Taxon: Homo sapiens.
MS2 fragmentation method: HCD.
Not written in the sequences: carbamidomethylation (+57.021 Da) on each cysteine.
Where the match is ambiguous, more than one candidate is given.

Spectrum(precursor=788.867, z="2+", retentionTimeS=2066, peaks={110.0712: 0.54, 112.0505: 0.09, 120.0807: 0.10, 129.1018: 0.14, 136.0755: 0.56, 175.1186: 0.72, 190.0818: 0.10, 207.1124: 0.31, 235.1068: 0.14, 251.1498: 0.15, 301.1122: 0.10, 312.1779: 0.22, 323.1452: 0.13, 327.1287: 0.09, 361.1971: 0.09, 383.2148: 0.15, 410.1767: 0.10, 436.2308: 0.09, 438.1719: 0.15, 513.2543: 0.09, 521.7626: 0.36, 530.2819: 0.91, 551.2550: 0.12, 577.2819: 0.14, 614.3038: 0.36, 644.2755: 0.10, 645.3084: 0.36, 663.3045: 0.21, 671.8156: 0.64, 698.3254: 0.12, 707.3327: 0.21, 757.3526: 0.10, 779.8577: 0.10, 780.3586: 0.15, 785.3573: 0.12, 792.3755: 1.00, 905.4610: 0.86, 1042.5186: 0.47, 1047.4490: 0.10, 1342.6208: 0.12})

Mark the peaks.
792.3755 y6; 530.2819 y4; 905.4610 y7; 175.1186 y1; 671.8156 y11++; 136.0755 immonium Y; 110.0712 immonium H; 1042.5186 y8; 645.3084 y5; 521.7626 y8++; 614.3038 y10++; 207.1124 a2; 312.1779 y2; 707.3327 y12++; 663.3045 y11-NH3++; 383.2148 y3; 438.1719 N[Deamidated]GQH internal; 780.3586 parent-NH3++; 251.1498 HL internal; 577.2819 y9-NH3++; 235.1068 b2; 323.1452 GQH internal; 1342.6208 y11; 785.3573 b7; 698.3254 y12-H2O++; 1047.4490 b9; 779.8577 parent-H2O++; 301.1122 N[Deamidated]GQ internal; 120.0807 immonium F; 513.2543 y4-NH3; 436.2308 GQHL internal

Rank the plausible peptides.
#1 YAN[Deamidated]GQHLFDFAHR | 99%

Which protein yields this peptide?
Galectin-4 (LGALS4, P56470), residues 288 to 300.

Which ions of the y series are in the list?
y1, y2, y3, y4, y5, y6, y7, y8, y10, y11 and y12.